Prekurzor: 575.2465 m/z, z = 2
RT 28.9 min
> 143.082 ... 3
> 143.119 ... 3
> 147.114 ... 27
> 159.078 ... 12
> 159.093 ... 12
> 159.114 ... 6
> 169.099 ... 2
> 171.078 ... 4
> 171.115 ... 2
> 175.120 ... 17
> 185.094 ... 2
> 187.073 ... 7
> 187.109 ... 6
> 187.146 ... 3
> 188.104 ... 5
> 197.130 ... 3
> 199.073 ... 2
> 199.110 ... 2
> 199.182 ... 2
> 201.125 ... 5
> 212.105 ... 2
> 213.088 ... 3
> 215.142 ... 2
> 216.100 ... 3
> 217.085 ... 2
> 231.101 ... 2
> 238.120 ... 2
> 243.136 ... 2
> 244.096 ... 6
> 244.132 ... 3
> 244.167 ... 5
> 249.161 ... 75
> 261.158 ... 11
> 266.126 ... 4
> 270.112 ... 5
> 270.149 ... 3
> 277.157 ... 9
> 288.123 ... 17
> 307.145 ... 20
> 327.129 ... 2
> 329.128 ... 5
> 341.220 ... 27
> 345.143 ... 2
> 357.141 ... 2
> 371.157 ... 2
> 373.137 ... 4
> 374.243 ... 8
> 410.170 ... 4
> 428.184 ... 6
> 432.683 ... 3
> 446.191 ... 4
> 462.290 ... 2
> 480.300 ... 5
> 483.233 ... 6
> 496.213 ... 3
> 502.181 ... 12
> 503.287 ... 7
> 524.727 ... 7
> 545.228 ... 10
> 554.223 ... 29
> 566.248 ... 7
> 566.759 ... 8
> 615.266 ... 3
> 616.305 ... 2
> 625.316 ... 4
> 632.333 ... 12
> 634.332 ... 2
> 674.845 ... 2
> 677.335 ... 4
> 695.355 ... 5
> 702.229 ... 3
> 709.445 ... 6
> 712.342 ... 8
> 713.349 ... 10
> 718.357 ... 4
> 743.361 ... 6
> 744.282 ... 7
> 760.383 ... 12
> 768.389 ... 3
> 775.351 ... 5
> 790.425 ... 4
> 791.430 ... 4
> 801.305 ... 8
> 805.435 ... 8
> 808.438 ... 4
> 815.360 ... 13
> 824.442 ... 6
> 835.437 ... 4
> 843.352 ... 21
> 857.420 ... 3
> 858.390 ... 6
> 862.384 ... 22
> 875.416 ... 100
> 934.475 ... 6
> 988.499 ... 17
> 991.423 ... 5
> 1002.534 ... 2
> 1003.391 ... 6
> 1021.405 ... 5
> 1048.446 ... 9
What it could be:
- TGESAEFVC[Carbamidomethyl]K plus a sodium ion in place of a proton (+21.982 Da), site not determined	0.90
Taxon: Homo sapiens
Peaks accounted for: 147.114 y1+; 159.078 b2+; 270.112 b3-H2O+; 288.123 b3+; 307.145 y2+; 345.143 int(GESA); 357.141 b4-H2O+; 428.184 b5-H2O+; 446.191 b5+; 496.213 y8++; 524.727 y9++; 566.248 parent-H2O++; 744.282 b7+; 775.351 y6+; 815.360 a8+; 843.352 b8+; 862.384 y7+; 991.423 y8+; 1003.391 b9+; 1048.446 y9+

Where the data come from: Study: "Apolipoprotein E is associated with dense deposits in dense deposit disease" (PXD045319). Species of origin: Homo sapiens. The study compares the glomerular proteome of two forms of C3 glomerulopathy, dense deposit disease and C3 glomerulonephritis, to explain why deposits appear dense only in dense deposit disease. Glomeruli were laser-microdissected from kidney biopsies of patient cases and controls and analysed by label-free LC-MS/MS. Experimental condition: material: laser-microdissected glomeruli (FFPE kidney biopsy); clinical group: C3 glomerulonephritis. Proteolysis: trypsin.